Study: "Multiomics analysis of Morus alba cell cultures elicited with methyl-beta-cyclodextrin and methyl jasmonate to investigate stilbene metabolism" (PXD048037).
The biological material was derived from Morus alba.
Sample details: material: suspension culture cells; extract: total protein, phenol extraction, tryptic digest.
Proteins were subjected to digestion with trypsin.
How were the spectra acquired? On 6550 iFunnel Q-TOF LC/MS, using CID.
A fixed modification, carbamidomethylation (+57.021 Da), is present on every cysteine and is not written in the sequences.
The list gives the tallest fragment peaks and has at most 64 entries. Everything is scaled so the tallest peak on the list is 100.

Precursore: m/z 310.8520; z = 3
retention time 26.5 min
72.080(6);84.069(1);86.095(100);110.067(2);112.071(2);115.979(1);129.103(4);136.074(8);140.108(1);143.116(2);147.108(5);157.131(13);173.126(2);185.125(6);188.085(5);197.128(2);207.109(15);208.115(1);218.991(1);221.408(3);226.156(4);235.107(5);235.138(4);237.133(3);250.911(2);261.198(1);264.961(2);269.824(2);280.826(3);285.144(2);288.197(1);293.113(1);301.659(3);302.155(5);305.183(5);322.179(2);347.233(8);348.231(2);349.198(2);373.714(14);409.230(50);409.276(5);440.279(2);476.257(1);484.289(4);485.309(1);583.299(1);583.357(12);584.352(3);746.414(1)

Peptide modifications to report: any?
Modifications to report: none.

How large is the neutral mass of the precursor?
Neutral mass: 929.534 Da; formula: (m/z − 1.00728) × 3.

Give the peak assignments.
347.233: y3
484.289: y4
583.357: y5
746.414: y6
373.714: y6^2+
409.230: y7^2+
185.125: b2
129.103: y1-H2O
157.131: a2
235.107: int. AY
237.133: int. VH
72.080: imm(V)
86.095: imm(L/I)
136.074: imm(Y)

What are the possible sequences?
IAYVHSLK, confident

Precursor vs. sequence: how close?
Since the calculated m/z is 310.8518, the error works out to +0.8 ppm.

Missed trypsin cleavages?
Missed sites: 0.